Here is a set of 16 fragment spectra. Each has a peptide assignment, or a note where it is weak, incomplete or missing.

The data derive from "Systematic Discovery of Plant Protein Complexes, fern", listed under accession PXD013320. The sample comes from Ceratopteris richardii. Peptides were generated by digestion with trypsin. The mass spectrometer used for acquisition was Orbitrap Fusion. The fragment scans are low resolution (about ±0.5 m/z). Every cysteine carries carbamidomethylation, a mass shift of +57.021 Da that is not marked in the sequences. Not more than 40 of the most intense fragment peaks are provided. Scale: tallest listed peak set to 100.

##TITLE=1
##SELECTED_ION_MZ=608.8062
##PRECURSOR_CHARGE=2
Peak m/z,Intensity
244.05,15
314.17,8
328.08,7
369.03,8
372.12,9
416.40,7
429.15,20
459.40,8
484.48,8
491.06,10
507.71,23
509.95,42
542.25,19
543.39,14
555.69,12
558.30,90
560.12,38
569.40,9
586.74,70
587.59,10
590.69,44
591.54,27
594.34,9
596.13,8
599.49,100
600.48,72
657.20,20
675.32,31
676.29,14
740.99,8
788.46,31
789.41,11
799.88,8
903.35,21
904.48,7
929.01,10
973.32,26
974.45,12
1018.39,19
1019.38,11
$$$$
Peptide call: TPDDIDTSKPK, very strong
Chemical formula: C51H85N13O21; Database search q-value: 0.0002; Protein: leucine--tRNA ligase (KP509_03G067300, A0A8T2V893); Neutral mass: 1215.598 Da
Assignments:
244.05: y2 +PK
372.12: y3 +K
459.40: y4 +S
560.12: y5 +T
675.32: y6 +D
788.46: y7 +I
903.35: y8 +D
1018.39: y9 +D
509.95: y9^2+
558.30: y10^2+ +P
314.17: b3 +TPD
429.15: b4 +D
657.20: b6 +ID
973.32: b9 +TSK
542.25: b5 or y5-H2O
599.49: precursor-H2O^2+
676.29: y6 isotope
789.41: y7 isotope
904.48: y8 isotope
974.45: b9 isotope
1019.38: y9 isotope

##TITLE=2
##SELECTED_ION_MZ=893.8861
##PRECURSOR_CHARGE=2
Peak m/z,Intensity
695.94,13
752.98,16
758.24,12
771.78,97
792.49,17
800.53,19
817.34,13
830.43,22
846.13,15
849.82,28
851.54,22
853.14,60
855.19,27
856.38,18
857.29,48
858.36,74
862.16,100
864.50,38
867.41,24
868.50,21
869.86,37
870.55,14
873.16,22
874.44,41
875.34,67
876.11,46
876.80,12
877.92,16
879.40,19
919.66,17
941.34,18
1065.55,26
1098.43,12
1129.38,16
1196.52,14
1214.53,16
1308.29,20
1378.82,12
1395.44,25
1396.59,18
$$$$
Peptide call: MLM[Oxidation]SGGEQM[Oxidation]TDEALNK, moderate; or M[Oxidation]LMSGGEQM[Oxidation]TDEALNK, very weak
Too few site-determining ions to place the modification firmly.
Protein: Tyrosinase copper-binding domain-containing protein (KP509_03G064800, A0A8T2V7L2); Neutral mass: 1785.758 Da
Assignments for the first candidate:
1065.55: y9
1308.29: y12 +GGE
771.78: y14^2+ +M[Oxidation]S
1098.43: b10
1395.44: y13 or b13-H2O

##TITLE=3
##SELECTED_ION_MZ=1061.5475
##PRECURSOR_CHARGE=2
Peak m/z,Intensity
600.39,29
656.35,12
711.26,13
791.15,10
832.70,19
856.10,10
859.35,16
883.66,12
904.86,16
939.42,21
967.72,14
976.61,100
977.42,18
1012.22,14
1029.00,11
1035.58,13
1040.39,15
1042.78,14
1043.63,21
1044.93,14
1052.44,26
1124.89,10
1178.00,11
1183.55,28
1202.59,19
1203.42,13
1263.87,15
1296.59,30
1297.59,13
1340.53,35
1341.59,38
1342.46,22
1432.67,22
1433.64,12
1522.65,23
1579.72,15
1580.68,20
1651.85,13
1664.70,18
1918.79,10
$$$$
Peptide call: AVPSGDSLVIMGNVASGPPPEK, strong
Chemical formula: C92H152N24O31S; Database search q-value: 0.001; Protein: Ribonuclease (KP509_26G032900, A0A8T2RM75); Neutral mass: 2121.080 Da
Assignments:
711.26: y7
1183.55: y12
1296.59: y13 +I
856.10: y17^2+
976.61: y20^2+ +PSG
939.42: b10
1340.53: b14
1297.59: y13 isotope

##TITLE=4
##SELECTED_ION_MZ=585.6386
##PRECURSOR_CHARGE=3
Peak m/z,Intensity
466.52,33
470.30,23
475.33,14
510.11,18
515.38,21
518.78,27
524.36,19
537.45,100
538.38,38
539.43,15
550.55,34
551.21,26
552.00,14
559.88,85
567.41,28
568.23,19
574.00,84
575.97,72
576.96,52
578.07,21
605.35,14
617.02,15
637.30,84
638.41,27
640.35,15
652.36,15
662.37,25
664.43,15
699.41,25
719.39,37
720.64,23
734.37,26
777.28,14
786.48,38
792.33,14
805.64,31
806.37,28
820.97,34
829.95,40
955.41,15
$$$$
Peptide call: HGVMVIPGSASGGPGYIR, strong
Chemical formula: C77H123N23O22S; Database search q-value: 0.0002; Protein: Aminotransferase class I/classII large domain-containing protein (KP509_22G058700, A0A8T2S8H6); Neutral mass: 1753.894 Da
Assignments:
605.35: y5
662.37: y6 +G
719.39: y7 +G
806.37: y8 +S
559.88: y12^2+
524.36: b5
637.30: b6 +I
475.33: b10^2+
518.78: b11^2+ +S
575.97: b13^2+ +GG
734.37: b7 or b16^2+
638.41: b6 isotope

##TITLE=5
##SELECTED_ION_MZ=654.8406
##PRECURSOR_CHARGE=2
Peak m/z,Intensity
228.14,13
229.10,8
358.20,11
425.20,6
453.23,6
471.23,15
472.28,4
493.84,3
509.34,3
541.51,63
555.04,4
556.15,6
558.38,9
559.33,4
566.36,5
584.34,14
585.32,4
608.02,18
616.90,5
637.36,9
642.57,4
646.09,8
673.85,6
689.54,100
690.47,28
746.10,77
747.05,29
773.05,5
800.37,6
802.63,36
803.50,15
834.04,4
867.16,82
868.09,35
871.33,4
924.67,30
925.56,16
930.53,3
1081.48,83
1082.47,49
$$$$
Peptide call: VQPLAYWEFR, strong
Chemical formula: C64H89N15O15; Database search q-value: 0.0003; Protein: Phosphoadenosine phosphosulphate reductase domain-containing protein (KP509_13G069400, A0A8T2TIT6); Neutral mass: 1307.667 Da
Assignments:
637.36: y4
800.37: y5 +Y
871.33: y6 +A
1081.48: y8 +PL
541.51: y8^2+
228.14: b2 +VQ
509.34: b5 +PLA
646.09: precursor-H2O^2+
1082.47: y8 isotope

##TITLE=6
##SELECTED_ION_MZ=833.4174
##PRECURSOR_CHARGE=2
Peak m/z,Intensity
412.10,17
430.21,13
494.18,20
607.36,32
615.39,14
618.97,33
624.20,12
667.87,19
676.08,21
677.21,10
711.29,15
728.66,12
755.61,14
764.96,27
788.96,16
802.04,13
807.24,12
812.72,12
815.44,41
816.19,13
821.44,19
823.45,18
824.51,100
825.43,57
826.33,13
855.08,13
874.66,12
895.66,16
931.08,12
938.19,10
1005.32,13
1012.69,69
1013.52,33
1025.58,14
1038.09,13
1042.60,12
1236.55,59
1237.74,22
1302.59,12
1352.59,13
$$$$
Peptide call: QSVDPNSIAFLFDGR, very strong
Chemical formula: C74H112N20O24; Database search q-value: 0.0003; Neutral mass: 1664.820 Da
Assignments:
494.18: y4
607.36: y5 +L
825.43: y7 +AF
1025.58: y9 +SI
1236.55: y11 +PN
618.97: y11^2+
430.21: b4
412.10: b4-H2O
624.20: b6-NH3
711.29: b7-NH3
823.45: b8-H2O
1302.59: b12-NH3
824.51: precursor-H2O^2+
826.33: y7 isotope
1237.74: y11 isotope

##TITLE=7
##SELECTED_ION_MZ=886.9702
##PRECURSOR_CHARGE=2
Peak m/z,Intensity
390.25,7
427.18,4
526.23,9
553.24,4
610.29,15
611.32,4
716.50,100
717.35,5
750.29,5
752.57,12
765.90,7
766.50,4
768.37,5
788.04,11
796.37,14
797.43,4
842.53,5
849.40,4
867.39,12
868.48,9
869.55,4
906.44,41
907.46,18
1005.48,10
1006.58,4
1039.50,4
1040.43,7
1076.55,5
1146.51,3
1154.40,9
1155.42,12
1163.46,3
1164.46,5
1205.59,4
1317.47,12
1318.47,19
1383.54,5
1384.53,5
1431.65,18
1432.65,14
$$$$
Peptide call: ELVPEEAVPYVGETLK, strong
Chemical formula: C81H129N17O27; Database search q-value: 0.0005; Protein: Uroporphyrinogen decarboxylase (KP509_16G044600, A0A8T2T431); Neutral mass: 1771.926 Da
Assignments:
906.44: y8
1005.48: y9 +V
1076.55: y10 +A
1205.59: y11 +E
1431.65: y13 +PE
716.50: y13^2+
765.90: y14^2+ +V
768.37: b7
867.39: b8 +V
750.29: b7-H2O
849.40: b8-H2O
907.46: y8 isotope
1006.58: y9 isotope
1432.65: y13 isotope

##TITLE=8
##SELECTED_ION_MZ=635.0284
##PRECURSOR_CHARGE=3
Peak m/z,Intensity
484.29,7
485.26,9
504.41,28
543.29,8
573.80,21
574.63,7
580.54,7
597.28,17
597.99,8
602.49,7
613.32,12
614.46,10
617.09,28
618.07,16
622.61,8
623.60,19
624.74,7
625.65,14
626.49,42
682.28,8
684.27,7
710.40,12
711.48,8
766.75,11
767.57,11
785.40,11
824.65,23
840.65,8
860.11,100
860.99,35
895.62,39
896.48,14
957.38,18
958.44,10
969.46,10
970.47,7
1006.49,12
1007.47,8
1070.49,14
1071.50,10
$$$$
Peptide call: IAADLMEHVIKPVIPEK, strong
Chemical formula: C87H147N21O24S; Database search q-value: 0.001; Protein: S-adenosylmethionine synthase (KP509_23G071300, A0A8T2S3K5); Neutral mass: 1902.063 Da
Assignments:
682.28: y6
580.54: y10^2+
710.40: y12^2+ +ME
824.65: y14^2+ +DL
860.11: y15^2+ +A
573.80: y15^3+
895.62: y16^2+ +A
484.29: b5
597.28: b6-H2O
602.49: b11-H2O^2+

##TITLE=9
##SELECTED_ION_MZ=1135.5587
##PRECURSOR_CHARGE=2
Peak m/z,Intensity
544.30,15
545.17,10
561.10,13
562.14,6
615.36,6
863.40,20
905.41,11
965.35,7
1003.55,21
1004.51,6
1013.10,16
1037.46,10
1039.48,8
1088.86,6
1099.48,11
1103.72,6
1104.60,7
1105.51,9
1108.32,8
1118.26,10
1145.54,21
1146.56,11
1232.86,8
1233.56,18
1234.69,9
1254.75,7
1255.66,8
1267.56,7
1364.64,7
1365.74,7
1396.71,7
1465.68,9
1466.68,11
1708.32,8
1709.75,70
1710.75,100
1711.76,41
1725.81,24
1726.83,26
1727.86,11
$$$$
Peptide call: SLM[Oxidation]NVPFTMETPDLEAAFLK, strong
Chemical formula: C102H160N22O32S2; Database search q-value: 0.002; Protein: phosphoserine transaminase (KP509_36G002500, A0A8T2Q984); Neutral mass: 2269.103 Da
Assignments:
1003.55: y9
1104.60: y10 +T
1233.56: y11 +E
1465.68: y13 +TM
1709.75: y15 +PF
905.41: y16^2+ +V
561.10: b5
1037.46: b9
1267.56: b11 +ET
562.14: b5 isotope
1004.51: y9 isotope
1234.69: y11 isotope

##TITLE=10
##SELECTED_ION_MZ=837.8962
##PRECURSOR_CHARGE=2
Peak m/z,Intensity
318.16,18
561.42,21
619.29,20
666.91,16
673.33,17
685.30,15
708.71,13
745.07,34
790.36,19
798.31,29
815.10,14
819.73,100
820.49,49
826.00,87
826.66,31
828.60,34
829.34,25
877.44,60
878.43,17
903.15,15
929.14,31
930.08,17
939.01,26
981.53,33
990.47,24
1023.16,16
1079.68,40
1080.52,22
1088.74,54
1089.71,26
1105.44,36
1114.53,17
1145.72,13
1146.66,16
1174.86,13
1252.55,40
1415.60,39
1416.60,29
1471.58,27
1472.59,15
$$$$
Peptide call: MQYFDISNDPFLGK, very strong
Chemical formula: C77H111N17O23S; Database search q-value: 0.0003; Protein: Phospholipase D (KP509_08G072300, A0A8T2UDP2); Neutral mass: 1673.778 Da
Assignments:
561.42: y5
790.36: y7 +ND
877.44: y8 +S
990.47: y9 +I
1105.44: y10 +D
1252.55: y11 +F
1415.60: y12 +Y
685.30: b5
798.31: b6 +I
1114.53: b9 +SND
1471.58: b12 +PFL
828.60: precursor-H2O^2+
878.43: y8 isotope
1416.60: y12 isotope
1472.59: b12 isotope

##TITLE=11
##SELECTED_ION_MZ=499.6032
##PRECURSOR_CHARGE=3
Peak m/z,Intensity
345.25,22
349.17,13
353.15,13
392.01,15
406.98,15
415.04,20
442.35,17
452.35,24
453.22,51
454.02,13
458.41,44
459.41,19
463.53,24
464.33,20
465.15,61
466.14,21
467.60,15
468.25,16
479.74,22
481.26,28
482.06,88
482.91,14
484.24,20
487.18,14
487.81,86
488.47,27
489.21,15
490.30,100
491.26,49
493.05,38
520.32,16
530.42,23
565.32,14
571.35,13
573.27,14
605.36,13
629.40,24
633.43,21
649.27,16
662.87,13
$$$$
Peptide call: ATLHTEEGSLLPTK, strong
Chemical formula: C65H109N17O23; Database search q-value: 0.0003; Protein: Phenylalanine ammonia-lyase (KP509_14G035200, A0A8T2T734); Neutral mass: 1495.788 Da
Assignments:
345.25: y3 +PTK
458.41: y4 +L
571.35: y5 +L
487.18: y9^2+
662.87: y12^2+ +LHT
520.32: b10^2+
459.41: y4 isotope

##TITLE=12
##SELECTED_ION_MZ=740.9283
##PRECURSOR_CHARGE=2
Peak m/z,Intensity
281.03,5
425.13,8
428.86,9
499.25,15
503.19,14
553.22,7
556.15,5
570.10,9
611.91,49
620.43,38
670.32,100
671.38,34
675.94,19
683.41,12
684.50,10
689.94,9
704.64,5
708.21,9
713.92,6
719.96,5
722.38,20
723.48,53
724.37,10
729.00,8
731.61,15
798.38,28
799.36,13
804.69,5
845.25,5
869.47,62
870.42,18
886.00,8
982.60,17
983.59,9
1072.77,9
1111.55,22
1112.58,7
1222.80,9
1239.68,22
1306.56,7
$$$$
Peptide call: IQQELAKPGVLER, very strong
Chemical formula: C65H113N19O20; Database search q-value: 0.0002; Protein: Glutathione synthetase (KP509_12G085000, A0A8T2TRH1); Neutral mass: 1479.842 Da
Assignments:
670.32: y6
798.38: y7 +K
869.47: y8 +A
982.60: y9 +L
1111.55: y10 +E
1239.68: y11 +Q
620.43: y11^2+
499.25: b4
683.41: b6 +LA
1306.56: b12
671.38: y6 isotope
799.36: y7 isotope
870.42: y8 isotope
983.59: y9 isotope
1112.58: y10 isotope

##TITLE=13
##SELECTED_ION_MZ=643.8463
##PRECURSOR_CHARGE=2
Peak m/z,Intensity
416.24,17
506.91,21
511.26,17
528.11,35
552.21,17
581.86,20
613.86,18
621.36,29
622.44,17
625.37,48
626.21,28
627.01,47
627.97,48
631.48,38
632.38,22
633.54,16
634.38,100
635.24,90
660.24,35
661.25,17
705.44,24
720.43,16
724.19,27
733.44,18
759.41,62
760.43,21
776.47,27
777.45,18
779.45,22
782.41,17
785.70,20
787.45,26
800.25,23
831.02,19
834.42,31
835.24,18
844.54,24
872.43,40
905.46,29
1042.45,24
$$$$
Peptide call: GGNWIVSDGLLR, strong
Chemical formula: C57H91N17O17; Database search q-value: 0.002; Protein: Mannosylglycoprotein endo-beta-mannosidase (KP509_26G022600, A0A8T2RKB3); Neutral mass: 1285.678 Da
Assignments:
660.24: y6
759.41: y7 +V
872.43: y8 +I
528.11: b5
661.25: y6 isotope
760.43: y7 isotope

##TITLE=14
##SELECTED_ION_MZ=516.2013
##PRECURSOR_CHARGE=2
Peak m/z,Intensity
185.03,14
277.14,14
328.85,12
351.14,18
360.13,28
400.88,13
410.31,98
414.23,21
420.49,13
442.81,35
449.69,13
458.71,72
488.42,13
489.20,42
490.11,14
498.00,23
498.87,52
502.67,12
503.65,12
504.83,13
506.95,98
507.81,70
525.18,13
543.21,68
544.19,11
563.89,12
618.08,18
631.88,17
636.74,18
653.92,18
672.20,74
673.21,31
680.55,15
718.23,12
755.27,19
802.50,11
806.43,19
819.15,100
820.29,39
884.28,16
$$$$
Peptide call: DPFEEHEE, very strong
Chemical formula: C44H58N10O19; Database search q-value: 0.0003; Neutral mass: 1030.388 Da
Assignments:
277.14: y2 +EE
414.23: y3 +H
543.21: y4 +E
672.20: y5 +E
819.15: y6 +F
410.31: y6^2+
458.71: y7^2+ +P
360.13: b3 +DPF
489.20: b4 +E
618.08: b5 +E
755.27: b6 +H
884.28: b7 +E
442.81: b7^2+
525.18: y4-H2O
185.03: a2
506.95: precursor-H2O^2+
490.11: b4 isotope
544.19: y4 isotope
673.21: y5 isotope
820.29: y6 isotope

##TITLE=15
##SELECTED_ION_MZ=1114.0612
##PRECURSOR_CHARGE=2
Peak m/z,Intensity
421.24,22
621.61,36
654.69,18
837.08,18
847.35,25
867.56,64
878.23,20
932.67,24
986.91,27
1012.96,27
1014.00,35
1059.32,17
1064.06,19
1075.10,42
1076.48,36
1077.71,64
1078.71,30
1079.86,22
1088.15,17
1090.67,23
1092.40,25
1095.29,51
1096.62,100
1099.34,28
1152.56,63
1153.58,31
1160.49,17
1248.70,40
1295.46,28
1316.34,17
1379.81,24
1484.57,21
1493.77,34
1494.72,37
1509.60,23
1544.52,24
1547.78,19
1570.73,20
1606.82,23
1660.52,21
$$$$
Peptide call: DAYAEALNNLGYTLETVIEK, strong
Chemical formula: C99H155N23O35; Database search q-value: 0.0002; Protein: Alpha-1,4 glucan phosphorylase (KP509_11G073600, A0A8T2TR40); Neutral mass: 2226.108 Da
Assignments:
932.67: y8
1095.29: y9 +Y
1152.56: y10 +G
1379.81: y12 +NL
1493.77: y13 +N
1606.82: y14 +L
421.24: b4
1295.46: b12
1509.60: b14 +TL
1153.58: y10 isotope
1494.72: y13 isotope

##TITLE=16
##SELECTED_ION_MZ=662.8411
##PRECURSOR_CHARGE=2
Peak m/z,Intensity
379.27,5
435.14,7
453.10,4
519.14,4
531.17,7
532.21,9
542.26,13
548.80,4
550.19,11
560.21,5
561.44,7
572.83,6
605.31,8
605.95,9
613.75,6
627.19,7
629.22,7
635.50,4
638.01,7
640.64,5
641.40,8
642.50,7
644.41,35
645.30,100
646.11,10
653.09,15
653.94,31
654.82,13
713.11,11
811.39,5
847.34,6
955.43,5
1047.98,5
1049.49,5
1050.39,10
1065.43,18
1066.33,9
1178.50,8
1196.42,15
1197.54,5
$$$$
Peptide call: KFSDASVQSDIK, very strong
Chemical formula: C57H93N15O21; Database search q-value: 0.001; Neutral mass: 1323.668 Da
Assignments:
847.34: y8
1049.49: y10 +SD
1196.42: y11 +F
1065.43: b10
531.17: b5-H2O
532.21: b5-NH3
653.94: precursor-H2O^2+
1066.33: b10 isotope
1197.54: y11 isotope